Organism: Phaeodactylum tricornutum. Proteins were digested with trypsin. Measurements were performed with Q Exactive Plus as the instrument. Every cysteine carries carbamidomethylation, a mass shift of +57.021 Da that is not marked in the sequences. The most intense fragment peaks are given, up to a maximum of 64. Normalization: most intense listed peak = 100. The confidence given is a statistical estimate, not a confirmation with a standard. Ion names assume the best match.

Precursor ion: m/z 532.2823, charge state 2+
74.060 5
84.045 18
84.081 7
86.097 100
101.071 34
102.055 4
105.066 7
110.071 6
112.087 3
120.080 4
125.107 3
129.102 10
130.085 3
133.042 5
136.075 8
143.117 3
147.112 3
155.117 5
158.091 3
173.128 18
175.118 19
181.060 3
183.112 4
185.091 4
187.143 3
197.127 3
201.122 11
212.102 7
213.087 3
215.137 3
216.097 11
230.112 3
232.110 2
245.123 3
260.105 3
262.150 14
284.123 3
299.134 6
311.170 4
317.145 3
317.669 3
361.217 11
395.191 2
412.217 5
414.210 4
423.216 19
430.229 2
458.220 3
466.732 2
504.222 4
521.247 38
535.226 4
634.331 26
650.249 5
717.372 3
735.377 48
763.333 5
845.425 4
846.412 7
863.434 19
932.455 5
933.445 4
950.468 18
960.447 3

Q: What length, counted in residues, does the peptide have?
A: 9 residues in total.

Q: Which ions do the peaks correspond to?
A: 175.118 (y1 +R) | 262.150 (y2 +S) | 361.217 (y3 +V) | 521.247 (y4 +C) | 634.331 (y5 +I) | 317.669 (y5++) | 735.377 (y6 +T) | 863.434 (y7 +Q) | 950.468 (y8 +S) | 201.122 (b2 +LS) | 430.229 (b4 +QT) | 158.091 (y1-NH3) | 245.123 (y2-NH3) | 504.222 (y4-NH3) | 717.372 (y6-H2O) | 845.425 (y7-H2O) | 846.412 (y7-NH3) | 423.216 (y7-H2O++) | 932.455 (y8-H2O) | 933.445 (y8-NH3) | 466.732 (y8-H2O++) | 183.112 (b2-H2O) | 311.170 (b3-H2O) | 412.217 (b4-H2O) | 173.128 (a2) | 187.143 (int TI-CO) | 197.127 (int TI-H2O) | 212.102 (int QT-H2O) | 215.137 (int TI) | 216.097 (int SQ) | 230.112 (int QT) | 232.110 (int CV-CO) | 260.105 (int CV) | 299.134 (int SQT-H2O) | 317.145 (int SQT) | 74.060 (immonium T) | 84.045 (immonium Q-NH3) | 86.097 (immonium L/I) | 101.071 (immonium Q) | 112.087 (immonium R-NH3) | 133.042 (immonium C(cam))

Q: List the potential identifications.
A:
  LSQTICVSR: very high, 99%

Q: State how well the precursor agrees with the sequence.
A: m/z calculated: 532.2819. Resulting error: +0.8 ppm.

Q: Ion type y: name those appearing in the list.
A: y1, y2, y3, y4, y5, y6, y7 and y8.

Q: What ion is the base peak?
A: The annotation at m/z 86.097 is immonium L/I, which stands for the immonium ion of leucine or isoleucine.